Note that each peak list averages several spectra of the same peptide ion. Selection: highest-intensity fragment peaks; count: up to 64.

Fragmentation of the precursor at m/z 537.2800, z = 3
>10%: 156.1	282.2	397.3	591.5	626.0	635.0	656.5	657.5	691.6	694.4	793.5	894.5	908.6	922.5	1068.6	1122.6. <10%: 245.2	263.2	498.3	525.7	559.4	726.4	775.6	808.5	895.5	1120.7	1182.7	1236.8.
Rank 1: EVLSLC[Carbamidomethyl]DHPALLDK (prob. 0.99)
PTMs: carbamidomethylation on C6
Intensity explained: 81%
Residues the ladder does not order: E1-V2, L11-K14
Assigned peaks:
m/z 635.0: y11(2+)
m/z 656.5: y6
m/z 591.5: y10(2+)
m/z 1068.6: y9
m/z 691.6: y12(2+)
m/z 908.6: y8
m/z 793.5: y7
m/z 657.5: y6 13C
m/z 1122.6: b10
m/z 626.0: y11-18(2+)
m/z 397.3: y7(2+)
m/z 559.4: y5
m/z 775.6: y7-18
m/z 525.7: y9-18(2+)
m/z 245.2: y2-17

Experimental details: The sample was prepared from Zea mays. These are HCD spectra. The fragment scans are low resolution (about ±0.5 m/z).